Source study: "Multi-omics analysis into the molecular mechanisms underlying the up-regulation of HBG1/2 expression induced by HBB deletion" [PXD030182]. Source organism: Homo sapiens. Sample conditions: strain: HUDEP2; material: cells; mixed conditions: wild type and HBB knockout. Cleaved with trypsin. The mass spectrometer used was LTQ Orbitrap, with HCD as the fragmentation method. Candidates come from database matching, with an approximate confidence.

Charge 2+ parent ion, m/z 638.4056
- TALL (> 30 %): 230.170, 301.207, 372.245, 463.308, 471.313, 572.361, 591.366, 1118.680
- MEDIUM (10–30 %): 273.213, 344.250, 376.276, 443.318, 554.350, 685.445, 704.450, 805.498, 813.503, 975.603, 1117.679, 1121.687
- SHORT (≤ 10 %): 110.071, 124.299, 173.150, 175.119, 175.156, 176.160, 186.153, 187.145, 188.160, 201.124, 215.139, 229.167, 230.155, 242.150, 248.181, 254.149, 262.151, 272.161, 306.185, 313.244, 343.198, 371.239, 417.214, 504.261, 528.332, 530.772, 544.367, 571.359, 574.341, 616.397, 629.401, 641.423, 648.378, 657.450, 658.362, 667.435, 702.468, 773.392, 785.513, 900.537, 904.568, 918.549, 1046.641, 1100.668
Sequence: [+229.1629]-AAVTIQSK[+229.1629]
Confidence in the match: secure
Modifications: a TMT 6/10/11-plex tag on the N-terminus and a TMT 6/10/11-plex tag on K8
Elemental formula: C51[13C]8H104N12[15N]2O16
Calculated monoisotopic mass: 1274.7964 Da
Mass error: +0.2 ppm
Backbone bonds with an ion: 7 of 7
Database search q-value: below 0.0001
Source protein: Abnormal spindle-like microcephaly-associated protein (ASPM, Q8IZT6)
Location: 2046-2053
Organism: Homo sapiens
Fragment matches:
mz,ion
376.276,y_1 +K[+229.1629]
463.308,y_2 +S
591.366,y_3 +Q
704.450,y_4 +I
805.498,y_5 +T
904.568,y_6 +V
975.603,y_7 +A
301.207,b_1 +[+229.1629]-A
372.245,b_2 +A
471.313,b_3 +V
572.361,b_4 +T
685.445,b_5 +I
813.503,b_6 +Q
900.537,b_7 +S
574.341,y_3-NH3
554.350,b_4-H2O
667.435,b_5-H2O
273.213,a_1
344.250,a_2
443.318,a_3
544.367,a_4
657.450,a_5
785.513,a_6
629.401,parent-H2O^2+
187.145,TI-CO internal
201.124,VT internal
215.139,TI internal
242.150,IQ internal
254.149,AVT-H2O internal
272.161,AVT internal
343.198,TIQ internal
230.170,cleaved tag